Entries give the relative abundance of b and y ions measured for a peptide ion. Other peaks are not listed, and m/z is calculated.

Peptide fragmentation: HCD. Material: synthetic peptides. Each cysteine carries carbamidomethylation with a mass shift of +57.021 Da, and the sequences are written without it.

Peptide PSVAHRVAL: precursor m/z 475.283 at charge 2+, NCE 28
132.102 3 y1
185.092 46 b2
203.139 5 y2
284.160 24 b3
298.187 3 y5++
324.682 18 b6++
333.706 8 y6++
355.198 15 b4
374.217 20 b7++
383.240 24 y7++
409.735 37 b8++
426.756 48 y8++
458.309 17 y4
492.257 6 b5
595.367 61 y5
648.358 4 b6
666.405 100 y6
765.473 63 y7
852.505 81 y8

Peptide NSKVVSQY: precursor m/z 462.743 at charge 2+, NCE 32
182.081 100 y1
202.082 12 b2
264.661 2 b5++
308.177 5 b6++
310.140 5 y2
330.177 16 b3
397.172 5 y3
429.246 51 b4
528.314 39 b5
615.346 14 b6
723.404 9 y6
743.405 5 b7
810.436 2 y7

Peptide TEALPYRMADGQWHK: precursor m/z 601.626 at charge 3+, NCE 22
147.113 2 y1
231.098 39 b2
284.172 1 y2
302.135 34 b3
328.169 2 y5++
415.219 9 b4
416.222 2 b7++
470.251 1 y3
517.260 1 b9++
564.772 1 y9++
603.285 1 b11++
655.331 5 y5
694.830 100 y11++
751.372 20 y12++
770.358 2 y6
786.891 98 y13++
828.883 2 b14++
851.412 6 y14++

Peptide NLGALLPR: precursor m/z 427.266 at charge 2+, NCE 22
175.119 1 y1
228.134 29 b2
272.172 5 y2
285.156 7 b3
285.192 1 y5++
356.193 6 b4
370.245 4 y7++
385.256 9 y3
469.277 2 b5
498.340 16 y4
569.377 10 y5
582.361 1 b6
626.398 100 y6
739.482 1 y7

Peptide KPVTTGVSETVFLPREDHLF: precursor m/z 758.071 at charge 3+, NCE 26
166.086 12 y1
226.155 11 b2
279.170 24 y2
325.223 12 b3
416.229 6 y3
426.271 6 b4
457.230 12 y7++
500.769 9 b10++
513.772 7 y8++
527.319 4 b5
531.256 3 y4
550.303 6 b11++
587.306 12 y9++
623.838 10 b12++
636.840 4 y10++
680.380 5 b13++
683.409 10 b7
687.364 9 y11++
770.441 5 b8
795.402 8 y13++
871.478 9 b16++
873.446 14 y15++
899.483 5 b9
913.453 52 y7
923.970 10 y16++
928.991 49 b17++
974.494 22 y17++
997.521 100 b18++
1000.531 11 b10
1024.028 18 y18++
1026.537 15 y8
1072.555 33 y19++
1099.599 13 b11
1173.605 24 y9
1246.668 9 b12
1272.674 4 y10

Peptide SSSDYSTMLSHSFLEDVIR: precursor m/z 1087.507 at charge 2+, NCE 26
175.119 65 y1
288.203 20 y2
377.130 19 b4
387.271 77 y3
502.298 46 y4
631.341 18 y5
744.425 25 y6
891.493 25 y7
978.525 80 y8
1115.584 74 y9
1202.616 100 y10
1315.700 27 y11
1446.741 16 y12